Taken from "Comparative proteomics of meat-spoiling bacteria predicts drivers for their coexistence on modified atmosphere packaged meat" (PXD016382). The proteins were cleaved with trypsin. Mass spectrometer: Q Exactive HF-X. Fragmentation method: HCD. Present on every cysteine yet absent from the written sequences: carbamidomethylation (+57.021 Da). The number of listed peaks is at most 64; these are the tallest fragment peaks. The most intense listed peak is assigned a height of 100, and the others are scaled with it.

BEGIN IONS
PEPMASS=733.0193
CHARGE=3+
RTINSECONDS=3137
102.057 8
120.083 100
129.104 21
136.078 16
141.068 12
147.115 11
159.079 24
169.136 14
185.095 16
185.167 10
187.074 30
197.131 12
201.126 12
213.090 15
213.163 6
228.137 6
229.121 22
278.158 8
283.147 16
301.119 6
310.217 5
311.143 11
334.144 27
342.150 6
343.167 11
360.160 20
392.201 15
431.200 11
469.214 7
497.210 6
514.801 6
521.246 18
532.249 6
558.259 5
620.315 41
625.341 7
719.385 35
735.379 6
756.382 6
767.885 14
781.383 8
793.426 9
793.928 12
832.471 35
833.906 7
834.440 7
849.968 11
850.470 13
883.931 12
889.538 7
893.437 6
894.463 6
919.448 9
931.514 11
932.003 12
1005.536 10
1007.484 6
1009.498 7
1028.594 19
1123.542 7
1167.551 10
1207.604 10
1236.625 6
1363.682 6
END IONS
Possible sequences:
1. DPFATMGNGVSLNHMYSVTR [very high, 99%]
Formula: C94H145N27O30S2 | Mass error: +12.2 ppm | Intensity explained: 30% | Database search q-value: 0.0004 | Source protein: Arginine deiminase (arcA, A0AAW8RAT9) | Position in protein: 164-183 | Taxon: Carnobacterium divergens
Assigned peaks: imm F 120.083, imm Y 136.078, a2 185.095, b2 213.090, b3-H2O 342.150, b3 360.160, b4 431.200, b5 532.249, y5 625.341, y6 756.382, y14^2 767.885, y16^2 883.931, y7 893.437, y17^2 919.448, y8 1007.484, y10 1207.604
Probable co-eluting peptide: VELNDLDASDFVK/2 at m/z 732.88, with y1 147.115, b2 229.121, y7 781.383, y8 894.463, y9 1009.498, y10 1123.542, y11 1236.625